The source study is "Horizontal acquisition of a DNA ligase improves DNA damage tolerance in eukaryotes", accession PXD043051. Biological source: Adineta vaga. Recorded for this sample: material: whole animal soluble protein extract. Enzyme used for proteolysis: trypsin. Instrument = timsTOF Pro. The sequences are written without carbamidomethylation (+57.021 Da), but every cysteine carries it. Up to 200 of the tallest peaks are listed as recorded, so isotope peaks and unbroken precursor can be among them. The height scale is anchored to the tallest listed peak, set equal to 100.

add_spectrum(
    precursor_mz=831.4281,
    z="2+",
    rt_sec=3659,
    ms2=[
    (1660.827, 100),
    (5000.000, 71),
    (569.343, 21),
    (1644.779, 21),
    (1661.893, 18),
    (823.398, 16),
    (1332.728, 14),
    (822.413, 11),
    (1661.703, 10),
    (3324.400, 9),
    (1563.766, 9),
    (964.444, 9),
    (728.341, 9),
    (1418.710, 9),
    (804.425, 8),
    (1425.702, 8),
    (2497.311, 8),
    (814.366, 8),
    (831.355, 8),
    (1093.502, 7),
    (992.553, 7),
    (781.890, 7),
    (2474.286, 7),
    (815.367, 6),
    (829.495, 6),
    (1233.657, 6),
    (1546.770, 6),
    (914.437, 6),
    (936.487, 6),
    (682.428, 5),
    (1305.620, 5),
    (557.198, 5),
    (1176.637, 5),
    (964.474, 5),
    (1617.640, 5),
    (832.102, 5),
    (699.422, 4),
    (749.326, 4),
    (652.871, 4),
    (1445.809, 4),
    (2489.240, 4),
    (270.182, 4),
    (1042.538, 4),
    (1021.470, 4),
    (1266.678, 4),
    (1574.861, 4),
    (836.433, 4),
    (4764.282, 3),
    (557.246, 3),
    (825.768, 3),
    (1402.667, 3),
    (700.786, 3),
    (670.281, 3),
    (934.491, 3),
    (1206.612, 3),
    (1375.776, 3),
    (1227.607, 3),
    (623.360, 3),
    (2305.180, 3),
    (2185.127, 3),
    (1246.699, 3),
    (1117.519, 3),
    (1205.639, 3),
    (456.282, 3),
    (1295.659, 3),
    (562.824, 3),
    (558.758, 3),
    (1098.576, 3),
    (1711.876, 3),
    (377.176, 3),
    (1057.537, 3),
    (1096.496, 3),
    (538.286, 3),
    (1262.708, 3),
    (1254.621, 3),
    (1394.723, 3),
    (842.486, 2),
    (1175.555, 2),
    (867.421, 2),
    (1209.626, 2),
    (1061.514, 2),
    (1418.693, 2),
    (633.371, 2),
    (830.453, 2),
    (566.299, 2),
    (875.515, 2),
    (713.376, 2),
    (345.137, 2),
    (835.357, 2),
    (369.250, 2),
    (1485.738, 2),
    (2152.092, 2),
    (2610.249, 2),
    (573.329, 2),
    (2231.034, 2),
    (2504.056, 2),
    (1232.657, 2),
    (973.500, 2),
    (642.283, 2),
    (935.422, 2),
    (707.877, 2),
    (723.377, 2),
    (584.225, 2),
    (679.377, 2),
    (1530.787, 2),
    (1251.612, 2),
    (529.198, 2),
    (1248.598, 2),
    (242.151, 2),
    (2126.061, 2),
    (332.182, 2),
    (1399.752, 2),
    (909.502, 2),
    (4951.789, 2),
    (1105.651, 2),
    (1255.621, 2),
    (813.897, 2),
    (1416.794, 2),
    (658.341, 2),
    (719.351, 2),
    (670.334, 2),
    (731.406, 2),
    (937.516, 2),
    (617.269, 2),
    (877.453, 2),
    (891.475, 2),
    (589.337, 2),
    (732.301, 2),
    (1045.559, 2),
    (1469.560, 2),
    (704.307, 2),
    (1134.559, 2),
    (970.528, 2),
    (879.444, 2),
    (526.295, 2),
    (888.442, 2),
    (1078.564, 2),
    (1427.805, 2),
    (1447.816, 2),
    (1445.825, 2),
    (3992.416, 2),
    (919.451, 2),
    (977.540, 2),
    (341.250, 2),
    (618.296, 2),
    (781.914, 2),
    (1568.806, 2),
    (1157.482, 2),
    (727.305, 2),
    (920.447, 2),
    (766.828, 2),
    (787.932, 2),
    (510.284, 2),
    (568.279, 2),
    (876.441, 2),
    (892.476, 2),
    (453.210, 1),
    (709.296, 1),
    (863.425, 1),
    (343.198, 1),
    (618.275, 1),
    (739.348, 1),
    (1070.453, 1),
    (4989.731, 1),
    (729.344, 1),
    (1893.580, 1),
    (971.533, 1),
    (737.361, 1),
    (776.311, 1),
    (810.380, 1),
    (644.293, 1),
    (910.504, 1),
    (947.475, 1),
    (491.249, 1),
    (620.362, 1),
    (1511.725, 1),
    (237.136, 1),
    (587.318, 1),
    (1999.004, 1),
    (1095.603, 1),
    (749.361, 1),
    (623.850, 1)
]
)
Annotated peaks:
y5	569.343
y6 +L	682.428
y7 +F	829.495
y8 +Y	992.553
y9 +L	1105.651
y11 +CC	1425.702
y12^2+ +H	781.890
b2 +VH	237.136
b4 +CC	557.198
b5 +L	670.281
b8 +YFL	1093.502
a5	642.283
prec-H2O^2+	822.413
Top hit: VHCCLYFLPPSIR
Estimated probability: 0.90
Modified residues: only the fixed ones
Matched intensity: 11%
Cleavages seen: 7 of 12
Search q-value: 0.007